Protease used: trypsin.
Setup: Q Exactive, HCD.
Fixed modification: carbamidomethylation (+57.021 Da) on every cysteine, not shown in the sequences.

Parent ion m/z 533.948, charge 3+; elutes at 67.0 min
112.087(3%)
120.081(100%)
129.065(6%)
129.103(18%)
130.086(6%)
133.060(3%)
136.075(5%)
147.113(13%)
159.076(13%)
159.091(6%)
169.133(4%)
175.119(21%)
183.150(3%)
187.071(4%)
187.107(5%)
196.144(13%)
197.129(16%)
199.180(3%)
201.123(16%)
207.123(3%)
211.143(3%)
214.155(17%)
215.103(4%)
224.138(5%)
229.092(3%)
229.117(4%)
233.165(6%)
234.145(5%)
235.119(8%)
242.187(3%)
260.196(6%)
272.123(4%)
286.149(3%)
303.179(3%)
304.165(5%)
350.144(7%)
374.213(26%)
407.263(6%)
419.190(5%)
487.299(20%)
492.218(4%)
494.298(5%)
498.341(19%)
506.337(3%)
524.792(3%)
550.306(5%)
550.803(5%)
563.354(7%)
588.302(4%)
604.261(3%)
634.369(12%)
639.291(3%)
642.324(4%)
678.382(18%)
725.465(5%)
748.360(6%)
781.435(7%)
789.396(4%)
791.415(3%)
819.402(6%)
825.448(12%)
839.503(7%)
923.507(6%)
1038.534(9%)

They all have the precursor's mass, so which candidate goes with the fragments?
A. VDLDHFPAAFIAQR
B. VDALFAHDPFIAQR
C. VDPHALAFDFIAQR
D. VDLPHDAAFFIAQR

Option D, VDLPHDAAFFIAQR. Matched b and y ions by option: 6 for A, 6 for B, 6 for C and 12 for D.

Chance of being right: 99%
Assignments: 112.087 = imm(R-NH3) | 120.081 = imm(F) | 159.076 = int. DA-CO | 175.119 = y1 | 183.150 = int. LP-CO | 187.071 = int. DA | 187.107 = a2 | 201.123 = int. DL-CO | 207.123 = int. PH-CO | 211.143 = int. LP | 215.103 = b2 | 229.117 = int. DL | 235.119 = int. PH | 286.149 = y2-NH3 | 303.179 = y2 | 350.144 = int. PHD | 374.213 = y3 | 487.299 = y4 | 492.218 = int. PHDAA | 588.302 = y10²⁺ | 634.369 = y5 | 639.291 = int. PHDAAF | 748.360 = b7 | 781.435 = y6 | 819.402 = b8 | 923.507 = y8 | 1038.534 = y9